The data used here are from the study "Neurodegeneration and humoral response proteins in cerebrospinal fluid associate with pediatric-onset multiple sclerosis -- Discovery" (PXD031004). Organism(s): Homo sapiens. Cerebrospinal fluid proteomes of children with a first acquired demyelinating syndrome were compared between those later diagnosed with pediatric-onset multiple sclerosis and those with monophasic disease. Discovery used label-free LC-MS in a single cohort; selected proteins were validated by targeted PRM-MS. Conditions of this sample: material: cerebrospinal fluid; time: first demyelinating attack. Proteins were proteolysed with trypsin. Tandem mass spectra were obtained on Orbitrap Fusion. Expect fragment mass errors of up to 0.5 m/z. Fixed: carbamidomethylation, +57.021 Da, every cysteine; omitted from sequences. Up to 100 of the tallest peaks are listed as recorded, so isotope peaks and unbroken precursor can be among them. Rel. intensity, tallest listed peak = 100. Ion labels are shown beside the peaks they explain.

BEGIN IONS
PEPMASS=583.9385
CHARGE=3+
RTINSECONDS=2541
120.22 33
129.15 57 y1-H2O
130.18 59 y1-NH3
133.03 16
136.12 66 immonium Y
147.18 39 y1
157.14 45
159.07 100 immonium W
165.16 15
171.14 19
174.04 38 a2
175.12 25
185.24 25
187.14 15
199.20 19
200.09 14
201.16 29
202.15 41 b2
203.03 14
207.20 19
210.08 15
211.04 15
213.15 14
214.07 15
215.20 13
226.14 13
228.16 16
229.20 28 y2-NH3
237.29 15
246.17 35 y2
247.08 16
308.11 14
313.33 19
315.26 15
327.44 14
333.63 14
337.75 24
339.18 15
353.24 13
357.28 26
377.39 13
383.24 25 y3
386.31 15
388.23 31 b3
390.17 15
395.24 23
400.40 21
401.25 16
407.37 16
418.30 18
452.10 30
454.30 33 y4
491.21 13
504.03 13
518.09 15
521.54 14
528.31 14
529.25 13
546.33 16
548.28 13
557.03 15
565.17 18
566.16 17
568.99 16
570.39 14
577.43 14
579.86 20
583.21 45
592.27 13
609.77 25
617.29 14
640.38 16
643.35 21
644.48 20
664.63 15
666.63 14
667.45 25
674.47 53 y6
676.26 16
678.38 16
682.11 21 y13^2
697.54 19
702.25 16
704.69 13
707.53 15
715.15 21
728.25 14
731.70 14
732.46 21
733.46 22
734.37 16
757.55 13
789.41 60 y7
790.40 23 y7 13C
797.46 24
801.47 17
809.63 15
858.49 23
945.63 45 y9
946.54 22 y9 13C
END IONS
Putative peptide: NSWGSSWGVDGYAHVK
Confidence in the match: near certain
Chemical formula: C79H108N22O24 | Theoretical neutral mass: 1748.7907 Da | Precursor mass error: +1.7 ppm | Matched intensity: 35% | Backbone bonds with an ion: 9 of 15 | Protein match: Cathepsin O (CTSO, P43234) | Position in protein: 289-304 | Species: Homo sapiens | Measured neutral mass: 1748.794 Da | Residues whose order the peaks leave open: N1-S2, G4-W7, G8-V9, G11-Y12